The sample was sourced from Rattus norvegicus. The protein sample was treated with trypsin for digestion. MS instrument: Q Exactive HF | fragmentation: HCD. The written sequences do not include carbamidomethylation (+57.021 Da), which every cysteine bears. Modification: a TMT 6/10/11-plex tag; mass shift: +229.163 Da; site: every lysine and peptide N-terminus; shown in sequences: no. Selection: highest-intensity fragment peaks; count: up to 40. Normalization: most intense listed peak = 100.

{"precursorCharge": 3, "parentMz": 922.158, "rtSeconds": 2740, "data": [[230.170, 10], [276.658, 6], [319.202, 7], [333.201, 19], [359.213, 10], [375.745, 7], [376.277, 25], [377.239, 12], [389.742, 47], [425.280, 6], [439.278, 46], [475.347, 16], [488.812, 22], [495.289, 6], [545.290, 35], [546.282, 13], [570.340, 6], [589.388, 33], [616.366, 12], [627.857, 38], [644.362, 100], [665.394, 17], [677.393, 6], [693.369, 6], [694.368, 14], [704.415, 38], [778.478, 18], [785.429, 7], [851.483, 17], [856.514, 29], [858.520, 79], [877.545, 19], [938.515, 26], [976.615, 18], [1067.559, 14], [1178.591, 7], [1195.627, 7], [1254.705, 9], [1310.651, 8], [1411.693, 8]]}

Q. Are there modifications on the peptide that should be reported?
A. Modified: yes (deamidation on N18).

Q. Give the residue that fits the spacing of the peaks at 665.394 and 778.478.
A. Gap of 113.084 observed, consistent with residue mass 113.084 for leucine or isoleucine (L/I).

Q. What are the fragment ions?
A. y1 (376.277); y2 (475.347); y3 (589.388); y4 (704.415); y5 (851.483); y6 (938.515); y7 (1067.559); y8 (1195.627); y9 (1310.651); y10 (1411.693); b3 (495.289); b4(2+) (276.658); b5 (665.394); b5(2+) (333.201); b6 (778.478); b6(2+) (389.742); b7 (877.545); b7(2+) (439.278); b8 (976.615); b8(2+) (488.812); b9(2+) (570.340); b10 (1254.705); b10(2+) (627.857); b11(2+) (677.393); b13(2+) (785.429); y8-NH3 (1178.591); tag ion (230.170)

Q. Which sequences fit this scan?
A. GAHGIIVVYDVTDQESFN(+0.98)NVK (probable, 95%)

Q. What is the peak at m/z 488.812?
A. The peak at m/z 488.812 is b8(2+): the first 8 residues (GAHGIIVV), charge 2+.

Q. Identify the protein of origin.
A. Ras-related protein Rab-1A (Rab1A, Q6NYB7), residues 83 to 103; number of other genes with the same peptide: 1.